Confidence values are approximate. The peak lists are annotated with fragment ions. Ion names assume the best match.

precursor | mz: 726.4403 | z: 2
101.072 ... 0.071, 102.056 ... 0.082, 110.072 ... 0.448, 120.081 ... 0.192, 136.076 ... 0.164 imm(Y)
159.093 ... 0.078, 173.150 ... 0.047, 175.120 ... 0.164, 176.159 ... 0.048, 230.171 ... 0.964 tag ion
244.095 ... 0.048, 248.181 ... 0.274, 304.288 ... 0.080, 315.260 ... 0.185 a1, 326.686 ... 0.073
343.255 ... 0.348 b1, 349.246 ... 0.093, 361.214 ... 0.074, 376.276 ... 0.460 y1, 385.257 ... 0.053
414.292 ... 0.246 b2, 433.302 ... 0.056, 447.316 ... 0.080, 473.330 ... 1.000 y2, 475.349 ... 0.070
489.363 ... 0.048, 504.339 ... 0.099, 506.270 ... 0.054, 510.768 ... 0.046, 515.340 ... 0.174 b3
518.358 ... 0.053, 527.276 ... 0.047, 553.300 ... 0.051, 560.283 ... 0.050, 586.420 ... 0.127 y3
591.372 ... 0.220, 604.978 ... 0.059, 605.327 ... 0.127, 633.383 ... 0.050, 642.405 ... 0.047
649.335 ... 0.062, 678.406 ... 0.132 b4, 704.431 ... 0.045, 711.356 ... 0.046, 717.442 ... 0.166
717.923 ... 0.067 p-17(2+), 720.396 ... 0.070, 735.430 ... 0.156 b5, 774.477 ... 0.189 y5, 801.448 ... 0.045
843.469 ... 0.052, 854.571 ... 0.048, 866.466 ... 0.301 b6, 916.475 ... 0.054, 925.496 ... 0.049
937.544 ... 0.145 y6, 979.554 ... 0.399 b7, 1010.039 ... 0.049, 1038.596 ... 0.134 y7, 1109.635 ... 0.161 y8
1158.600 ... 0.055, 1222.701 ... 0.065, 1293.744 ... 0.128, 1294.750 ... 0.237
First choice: [+229.1629]-LATYGMLPK[+229.1629] 99%
PTMs: a TMT 6/10/11-plex tag on the N-terminus and a TMT 6/10/11-plex tag on K9
Elemental formula: C62[13C]8H116N12[15N]2O16S
Calculated monoisotopic mass: 1450.8624 Da
Matched intensity: 56%
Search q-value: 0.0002
Protein match: Large ribosomal subunit protein uL13m (Mrpl13, F7FDQ1)
Position in protein: 106-114
Species: Rattus norvegicus
Measured neutral mass: 1450.866 Da

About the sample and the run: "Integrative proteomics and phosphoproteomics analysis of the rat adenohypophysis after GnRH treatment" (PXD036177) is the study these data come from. The sample was obtained from Rattus norvegicus. The sample: material: adenohypophysis; multiplexed conditions: negative control and GnRH (gonadorelin) treated. Digested with trypsin. These are HCD spectra acquired on Q Exactive HF.